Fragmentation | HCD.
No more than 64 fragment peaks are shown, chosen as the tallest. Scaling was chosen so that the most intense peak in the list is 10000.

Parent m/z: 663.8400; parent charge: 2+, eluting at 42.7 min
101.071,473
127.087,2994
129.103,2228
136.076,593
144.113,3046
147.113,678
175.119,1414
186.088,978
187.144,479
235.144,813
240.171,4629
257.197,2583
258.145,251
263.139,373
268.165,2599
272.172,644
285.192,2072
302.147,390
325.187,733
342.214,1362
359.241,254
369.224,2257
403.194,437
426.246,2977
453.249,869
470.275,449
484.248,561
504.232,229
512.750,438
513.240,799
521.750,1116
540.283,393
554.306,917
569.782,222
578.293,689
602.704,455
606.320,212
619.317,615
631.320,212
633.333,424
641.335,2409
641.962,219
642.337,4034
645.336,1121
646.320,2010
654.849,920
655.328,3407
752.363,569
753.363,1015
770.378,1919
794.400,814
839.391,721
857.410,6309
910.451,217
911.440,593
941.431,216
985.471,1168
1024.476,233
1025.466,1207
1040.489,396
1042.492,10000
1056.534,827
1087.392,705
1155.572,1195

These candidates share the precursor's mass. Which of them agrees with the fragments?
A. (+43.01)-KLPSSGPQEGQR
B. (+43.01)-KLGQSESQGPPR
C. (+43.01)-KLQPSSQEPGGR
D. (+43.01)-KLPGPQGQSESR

(+43.01)-KLGQSESQGPPR, candidate B. Per candidate, the matched b and y ions number 8 for A, 16 for B, 6 for C and 6 for D.

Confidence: very high
Interpreted peaks: 1042.492 [y(10)]; 857.410 [y(8)]; 655.328 [parent-NH3++]; 144.113 [a(1)]; 426.246 [y(4)]; 268.165 [b(2)-NH3]; 257.197 [a(2)]; 641.335 [y(6)]; 369.224 [y(3)]; 285.192 [b(2)]; 770.378 [y(7)]; 175.119 [y(1)]; 342.214 [b(3)]; 1025.466 [y(10)-NH3]; 1155.572 [y(11)]; 985.471 [y(9)]; 521.750 [y(10)++]; 186.088 [GQ internal]; 554.306 [y(5)]; 453.249 [b(4)-NH3]; 513.240 [y(10)-NH3++]; 325.187 [b(3)-NH3]; 839.391 [y(8)-H2O]; 578.293 [y(11)++]; 272.172 [y(2)]; 752.363 [y(7)-H2O]; 101.071 [immonium Q]; 470.275 [b(4)]; 512.750 [y(10)-H2O++]; 540.283 [b(5)-NH3]; 1024.476 [y(10)-H2O]; 569.782 [y(11)-NH3++]; 941.431 [b(9)-NH3]